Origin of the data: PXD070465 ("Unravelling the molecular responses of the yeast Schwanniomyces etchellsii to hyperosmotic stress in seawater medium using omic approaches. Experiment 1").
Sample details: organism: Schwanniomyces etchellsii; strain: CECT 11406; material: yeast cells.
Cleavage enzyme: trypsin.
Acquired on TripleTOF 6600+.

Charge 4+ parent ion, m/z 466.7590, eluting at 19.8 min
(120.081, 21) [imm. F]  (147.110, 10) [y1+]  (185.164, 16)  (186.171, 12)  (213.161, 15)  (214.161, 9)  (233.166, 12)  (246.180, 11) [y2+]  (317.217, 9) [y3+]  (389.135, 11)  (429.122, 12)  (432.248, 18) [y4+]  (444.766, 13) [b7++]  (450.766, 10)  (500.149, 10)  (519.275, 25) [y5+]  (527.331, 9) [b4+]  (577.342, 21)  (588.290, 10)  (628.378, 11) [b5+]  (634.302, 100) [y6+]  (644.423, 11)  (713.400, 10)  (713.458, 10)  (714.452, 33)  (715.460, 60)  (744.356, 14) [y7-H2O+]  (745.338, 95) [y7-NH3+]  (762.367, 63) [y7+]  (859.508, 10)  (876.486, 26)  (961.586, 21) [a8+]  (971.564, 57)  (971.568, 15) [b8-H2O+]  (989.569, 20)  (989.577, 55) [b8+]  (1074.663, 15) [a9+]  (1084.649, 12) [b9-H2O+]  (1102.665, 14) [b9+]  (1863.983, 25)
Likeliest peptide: RKELTFLTIQDSDAVK - high
Modifications: none; Monoisotopic mass: 1863.0102 Da; Intensity explained: 57%; Order taken from the database: R1-L4, F6-L7